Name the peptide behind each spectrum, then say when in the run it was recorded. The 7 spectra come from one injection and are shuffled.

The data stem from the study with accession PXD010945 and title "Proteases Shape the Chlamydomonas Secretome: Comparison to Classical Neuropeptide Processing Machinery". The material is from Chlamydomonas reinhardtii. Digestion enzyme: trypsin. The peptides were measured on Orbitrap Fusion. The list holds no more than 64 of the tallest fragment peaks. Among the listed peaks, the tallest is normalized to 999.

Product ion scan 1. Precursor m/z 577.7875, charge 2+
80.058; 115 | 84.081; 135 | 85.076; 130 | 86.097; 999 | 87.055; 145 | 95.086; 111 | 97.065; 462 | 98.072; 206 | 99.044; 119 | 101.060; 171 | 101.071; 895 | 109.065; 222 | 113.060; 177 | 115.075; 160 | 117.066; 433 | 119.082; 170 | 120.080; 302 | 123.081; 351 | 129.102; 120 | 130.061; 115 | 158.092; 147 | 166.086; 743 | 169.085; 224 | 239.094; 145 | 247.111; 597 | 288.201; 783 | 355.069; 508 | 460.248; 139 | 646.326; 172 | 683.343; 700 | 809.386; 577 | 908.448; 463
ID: VM(ox)VYWGDIR
Assignment confidence: 0.99
Explained peaks: 86.10 imm. L/I, 158.09 y1-NH3, 247.11 b2, 288.20 y2, 460.25 y4, 646.33 y5, 809.39 y6, 908.45 y7
RT (min): 90.2

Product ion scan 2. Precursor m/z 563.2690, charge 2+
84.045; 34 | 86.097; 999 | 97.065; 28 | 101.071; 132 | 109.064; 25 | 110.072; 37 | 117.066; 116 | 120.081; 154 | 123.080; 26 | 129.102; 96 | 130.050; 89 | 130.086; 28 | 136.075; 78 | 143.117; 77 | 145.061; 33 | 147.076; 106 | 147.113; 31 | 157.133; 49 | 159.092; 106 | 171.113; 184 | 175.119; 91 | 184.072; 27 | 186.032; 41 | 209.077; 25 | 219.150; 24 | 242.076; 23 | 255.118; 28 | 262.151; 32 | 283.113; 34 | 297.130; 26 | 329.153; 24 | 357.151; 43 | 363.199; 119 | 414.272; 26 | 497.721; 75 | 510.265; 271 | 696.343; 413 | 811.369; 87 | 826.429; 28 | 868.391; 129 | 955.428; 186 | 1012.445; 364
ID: LGSGDWFTSR
Assignment confidence: 0.99
Explained peaks: 86.10 imm. L/I, 117.07 int GS-CO, 120.08 imm. F, 143.12 a2, 145.06 int GS, 159.09 imm. W, 171.11 b2, 175.12 y1, 262.15 y2, 363.20 y3, 497.72 y9-H2O 2+, 510.27 y4, 696.34 y5, 811.37 y6, 868.39 y7, 955.43 y8, 1012.45 y9
RT (min): 83.8

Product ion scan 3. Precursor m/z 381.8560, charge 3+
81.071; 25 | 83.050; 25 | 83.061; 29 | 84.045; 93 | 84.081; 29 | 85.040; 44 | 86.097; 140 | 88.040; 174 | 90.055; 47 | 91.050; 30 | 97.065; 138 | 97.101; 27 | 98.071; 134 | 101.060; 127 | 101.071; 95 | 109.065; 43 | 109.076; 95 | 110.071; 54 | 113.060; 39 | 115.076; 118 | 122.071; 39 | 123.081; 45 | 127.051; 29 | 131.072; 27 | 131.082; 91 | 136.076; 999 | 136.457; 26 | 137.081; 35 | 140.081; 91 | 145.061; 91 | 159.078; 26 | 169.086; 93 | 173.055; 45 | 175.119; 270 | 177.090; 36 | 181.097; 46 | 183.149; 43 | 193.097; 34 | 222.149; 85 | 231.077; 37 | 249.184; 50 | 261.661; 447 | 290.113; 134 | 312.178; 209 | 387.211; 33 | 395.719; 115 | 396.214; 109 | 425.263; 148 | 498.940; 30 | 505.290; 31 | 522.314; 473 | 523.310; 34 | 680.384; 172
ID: DGYQGTPLHR
Assignment confidence: 0.99
Explained peaks: 84.05 imm. Q-NH3, 86.10 imm. L/I, 88.04 a1, 101.07 imm. Q, 110.07 imm. H, 131.08 int GT-CO, 136.08 imm. Y, 137.08 imm. Y isotope, 145.06 a2, 159.08 int GT, 173.06 b2, 175.12 y1, 261.66 y4 2+, 312.18 y2, 395.72 y7-H2O 2+, 396.21 y7-NH3 2+, 425.26 y3, 505.29 y4-NH3, 522.31 y4, 680.38 y6
RT (min): 37.3

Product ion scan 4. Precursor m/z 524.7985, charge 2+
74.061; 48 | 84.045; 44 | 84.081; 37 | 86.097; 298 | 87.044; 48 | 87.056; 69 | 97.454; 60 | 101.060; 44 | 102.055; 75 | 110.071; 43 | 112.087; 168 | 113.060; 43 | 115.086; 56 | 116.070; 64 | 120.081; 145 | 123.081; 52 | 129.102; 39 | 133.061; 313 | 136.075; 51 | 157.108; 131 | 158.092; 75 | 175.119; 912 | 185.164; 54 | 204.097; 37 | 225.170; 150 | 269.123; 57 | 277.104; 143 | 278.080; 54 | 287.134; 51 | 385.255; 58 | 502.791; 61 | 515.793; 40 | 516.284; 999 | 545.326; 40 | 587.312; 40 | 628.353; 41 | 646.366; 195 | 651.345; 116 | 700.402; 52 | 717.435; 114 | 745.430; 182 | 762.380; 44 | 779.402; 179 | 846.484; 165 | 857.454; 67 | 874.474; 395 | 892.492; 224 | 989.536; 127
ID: RLQFTVER
Assignment confidence: 0.99
Explained peaks: 74.06 imm. T, 84.05 imm. E-H2O, 86.10 imm. L/I, 102.06 imm. E, 112.09 imm. R-NH3, 120.08 imm. F, 157.11 y1-H2O, 158.09 y1-NH3, 175.12 y1, 287.13 y2-NH3, 515.79 p-H2O 2+, 516.28 p-NH3 2+, 545.33 b4, 628.35 b5-H2O, 646.37 b5, 651.35 y5, 717.44 a6, 745.43 b6, 762.38 y6-NH3, 779.40 y6, 846.48 a7, 857.45 b7-NH3, 874.47 b7, 892.49 y7
RT (min): 57.8

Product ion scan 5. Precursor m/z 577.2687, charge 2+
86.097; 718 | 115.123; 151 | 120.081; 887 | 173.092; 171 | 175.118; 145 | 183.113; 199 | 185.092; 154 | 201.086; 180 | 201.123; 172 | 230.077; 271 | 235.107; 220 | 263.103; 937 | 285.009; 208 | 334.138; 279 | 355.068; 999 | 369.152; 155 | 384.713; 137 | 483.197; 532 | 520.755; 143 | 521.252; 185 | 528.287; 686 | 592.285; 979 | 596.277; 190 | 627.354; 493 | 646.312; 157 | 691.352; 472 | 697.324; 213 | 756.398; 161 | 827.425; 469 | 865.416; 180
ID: FDAEVAAM(ox)QR
Assignment confidence: 0.99
Explained peaks: 120.08 imm. F, 175.12 y1, 235.11 a2, 263.10 b2, 334.14 b3, 521.25 y4, 528.29 y5-CH4SO, 592.29 y5, 627.35 y6-CH4SO, 691.35 y6, 756.40 y7-CH4SO
RT (min): 48.2

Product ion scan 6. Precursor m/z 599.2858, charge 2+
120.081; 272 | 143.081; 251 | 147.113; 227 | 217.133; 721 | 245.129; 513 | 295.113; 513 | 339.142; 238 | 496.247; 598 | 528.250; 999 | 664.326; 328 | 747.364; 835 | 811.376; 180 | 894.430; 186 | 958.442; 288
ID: AAPFM(ox)EAM(ox)VAK
Assignment confidence: 0.99
Explained peaks: 120.08 imm. F, 143.08 b2, 147.11 y1, 217.13 int PF-CO, 245.13 int PF, 295.11 int FM(ox), 496.25 y9-CH4SO 2+, 528.25 y9 2+, 664.33 y6, 811.38 y7, 958.44 y8
RT (min): 52.9

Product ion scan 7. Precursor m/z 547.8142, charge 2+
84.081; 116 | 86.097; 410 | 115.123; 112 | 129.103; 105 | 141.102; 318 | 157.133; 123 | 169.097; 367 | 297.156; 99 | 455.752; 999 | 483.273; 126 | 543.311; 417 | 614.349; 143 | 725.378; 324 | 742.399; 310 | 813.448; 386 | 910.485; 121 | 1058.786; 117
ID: LAPAQAPEGLK
Assignment confidence: 0.99
Explained peaks: 84.08 imm. K-NH3, 86.10 imm. L/I, 129.10 y1-H2O, 141.10 int AP-CO, 157.13 a2, 169.10 int AP, 297.16 int PAQ, 455.75 y9 2+, 543.31 y5, 614.35 y6, 725.38 y7-NH3, 742.40 y7, 813.45 y8, 910.49 y9
RT (min): 52.0